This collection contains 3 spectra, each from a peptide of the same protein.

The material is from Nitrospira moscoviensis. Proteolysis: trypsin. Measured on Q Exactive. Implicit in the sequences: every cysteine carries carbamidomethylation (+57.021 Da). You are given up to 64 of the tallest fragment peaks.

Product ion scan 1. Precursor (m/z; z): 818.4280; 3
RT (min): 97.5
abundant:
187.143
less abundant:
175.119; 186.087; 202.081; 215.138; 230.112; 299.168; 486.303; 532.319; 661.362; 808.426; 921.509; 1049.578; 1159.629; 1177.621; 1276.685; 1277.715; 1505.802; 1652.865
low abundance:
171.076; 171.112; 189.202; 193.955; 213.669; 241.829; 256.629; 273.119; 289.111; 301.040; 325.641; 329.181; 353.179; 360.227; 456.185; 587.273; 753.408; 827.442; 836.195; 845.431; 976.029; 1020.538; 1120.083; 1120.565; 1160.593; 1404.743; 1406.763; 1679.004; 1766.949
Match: TISNSGQLFTQVQQLFETAGKR
Estimated confidence: 99%
Fragment annotation:
- 187.143: a2
- 1177.621: y10
- 808.426: y7
- 1276.685: y11
- 215.138: b2
- 175.119: y1
- 1049.578: y9
- 1505.802: y13
- 921.509: y8
- 1652.865: y14
- 532.319: y5
- 202.081: int(SN)
- 186.087: int(GQ)
- 661.362: y6
- 299.168: int(GQL)
- 1159.629: y10-18
- 230.112: int(TQ)
- 1120.083: y20^2
- 289.111: int(SNS)
- 1404.743: y12
- 976.029: y17^2
- 273.119: int(SGQ)
- 1160.593: y10-17
- 753.408: y13^2
- 329.181: int(TQV)

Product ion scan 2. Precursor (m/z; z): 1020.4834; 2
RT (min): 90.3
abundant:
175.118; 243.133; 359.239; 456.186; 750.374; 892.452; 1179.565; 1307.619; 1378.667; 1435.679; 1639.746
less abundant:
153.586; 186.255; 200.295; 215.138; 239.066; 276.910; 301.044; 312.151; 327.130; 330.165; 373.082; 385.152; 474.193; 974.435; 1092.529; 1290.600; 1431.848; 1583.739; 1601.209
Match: IESAGFGAQSAEAAFEDAIR
Estimated confidence: 99%
Fragment annotation:
- 1435.679: y14
- 1179.565: y11
- 359.239: y3
- 892.452: y8
- 243.133: b2
- 175.118: y1
- 1307.619: y12
- 1639.746: y16
- 750.374: y6
- 1378.667: y13
- 1092.529: y10
- 330.165: b3
- 215.138: a2
- 1290.600: b14
- 312.151: b3-18

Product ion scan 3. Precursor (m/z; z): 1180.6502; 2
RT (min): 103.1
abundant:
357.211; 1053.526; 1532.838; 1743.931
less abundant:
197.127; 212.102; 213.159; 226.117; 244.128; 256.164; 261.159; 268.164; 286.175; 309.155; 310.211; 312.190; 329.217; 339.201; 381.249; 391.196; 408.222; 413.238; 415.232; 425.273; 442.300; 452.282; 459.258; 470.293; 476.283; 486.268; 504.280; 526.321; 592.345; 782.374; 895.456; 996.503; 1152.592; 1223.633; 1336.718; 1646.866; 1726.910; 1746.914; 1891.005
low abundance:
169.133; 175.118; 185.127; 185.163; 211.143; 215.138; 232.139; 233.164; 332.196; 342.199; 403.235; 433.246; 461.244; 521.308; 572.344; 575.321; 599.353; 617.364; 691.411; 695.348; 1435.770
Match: ITAALFPNPVLAVGTISSFTQGR
Estimated confidence: 99%
Fragment annotation:
- 1743.931: y17
- 357.211: b4
- 1053.526: y10
- 1532.838: y15
- 1223.633: y12
- 244.128: int(TAA)
- 1152.592: y11
- 1336.718: y13
- 212.102: int(PN)
- 339.201: b4-18
- 1891.005: y18
- 268.164: b3-18
- 329.217: a4
- 782.374: y7
- 197.127: b2-18
- 408.222: int(PNPV)
- 470.293: b5
- 256.164: int(AAL)
- 286.175: b3
- 381.249: int(PVLA)
- 1646.866: y16
- 310.211: int(PVL)
- 1726.910: y17-17
- 442.300: a5
- 261.159: int(LF)
- 996.503: y9
- 592.345: int(PNPVLA)
- 452.282: b5-18
- 895.456: y8
- 226.117: int(TAA-18)
- 309.155: int(PNP)
- 213.159: int(VL)
- 332.196: int(ALF)
- 461.244: y4
- 215.138: b2
- 521.308: int(PNPVL)
- 175.118: y1
- 599.353: b6-18
- 617.364: b6
- 695.348: y6
- 185.127: int(AL)
- 233.164: int(LF-28)
- 403.235: int(AALF)
- 1435.770: y14
- 232.139: y2
- 185.163: int(VL-28)

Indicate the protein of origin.
Putative Outer membrane protein TolC (NITMOv2_2412, A0A0K2GDZ7).

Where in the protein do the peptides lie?
ITAALFPNPVLAVGTISSFTQGR (83-105), TISNSGQLFTQVQQLFETAGKR (106-127), IESAGFGAQSAEAAFEDAIR (131-150).

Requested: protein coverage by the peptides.
Coverage 15% (65/442 residues).